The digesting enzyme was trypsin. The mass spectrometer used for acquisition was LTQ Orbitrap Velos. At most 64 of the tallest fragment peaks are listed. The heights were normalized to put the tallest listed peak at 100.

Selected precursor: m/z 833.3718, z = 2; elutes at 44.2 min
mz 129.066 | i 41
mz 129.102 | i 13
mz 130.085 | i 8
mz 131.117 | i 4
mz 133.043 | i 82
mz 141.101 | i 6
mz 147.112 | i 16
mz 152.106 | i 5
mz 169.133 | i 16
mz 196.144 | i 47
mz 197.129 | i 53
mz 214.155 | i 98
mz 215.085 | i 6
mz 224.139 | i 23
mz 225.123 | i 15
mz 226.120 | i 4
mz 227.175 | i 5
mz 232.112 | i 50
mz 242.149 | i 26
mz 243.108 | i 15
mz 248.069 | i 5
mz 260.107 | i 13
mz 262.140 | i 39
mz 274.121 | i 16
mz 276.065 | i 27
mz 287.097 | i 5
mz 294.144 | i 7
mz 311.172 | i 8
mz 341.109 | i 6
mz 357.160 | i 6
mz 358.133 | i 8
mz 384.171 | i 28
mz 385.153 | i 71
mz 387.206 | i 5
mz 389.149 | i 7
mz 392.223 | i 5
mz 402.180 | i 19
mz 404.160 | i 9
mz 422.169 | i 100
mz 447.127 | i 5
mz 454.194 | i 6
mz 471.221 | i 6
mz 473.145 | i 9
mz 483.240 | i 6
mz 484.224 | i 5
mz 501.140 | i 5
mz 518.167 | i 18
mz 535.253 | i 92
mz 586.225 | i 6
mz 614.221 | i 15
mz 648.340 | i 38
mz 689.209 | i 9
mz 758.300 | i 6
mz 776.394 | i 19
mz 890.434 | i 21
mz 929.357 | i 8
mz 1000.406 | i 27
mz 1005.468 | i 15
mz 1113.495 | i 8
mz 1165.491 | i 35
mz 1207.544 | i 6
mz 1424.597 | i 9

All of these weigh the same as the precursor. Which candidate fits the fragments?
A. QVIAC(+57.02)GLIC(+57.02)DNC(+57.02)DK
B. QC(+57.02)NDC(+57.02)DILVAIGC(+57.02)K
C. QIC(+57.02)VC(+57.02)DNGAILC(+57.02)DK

Answer: C

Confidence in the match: 0.99
Assigned peaks: 129.07 [int(GA)] | 129.10 [y1-H2O] | 130.09 [y1-NH3] | 133.04 [Imm-C(cam)] | 147.11 [y1] | 214.16 [a2] | 224.14 [b2-H2O] | 225.12 [b2-NH3] | 227.18 [int(IL)] | 232.11 [int(C(+57.02)V-CO)] | 242.15 [b2] | 243.11 [int(NGA)] | 248.07 [int(C(+57.02)D-CO)] | 260.11 [int(C(+57.02)V)] | 262.14 [y2] | 274.12 [int(IC(+57.02))] | 276.07 [int(C(+57.02)D)] | 287.10 [int(DNG)] | 358.13 [int(DNGA)] | 384.17 [b3-H2O] | 385.15 [b3-NH3] | 387.21 [int(ILC(+57.02))] | 389.15 [int(LC(+57.02)D)] | 402.18 [b3] | 404.16 [y3-H2O] | 422.17 [y3] | 447.13 [int(C(+57.02)DNG)] | 483.24 [b4-H2O] | 484.22 [b4-NH3] | 535.25 [y4] | 648.34 [y5] | 758.30 [b6-H2O] | 776.39 [y7] | 890.43 [y8] | 929.36 [b8-H2O] | 1000.41 [b9-H2O] | 1005.47 [y9] | 1165.49 [y10] | 1424.60 [y12]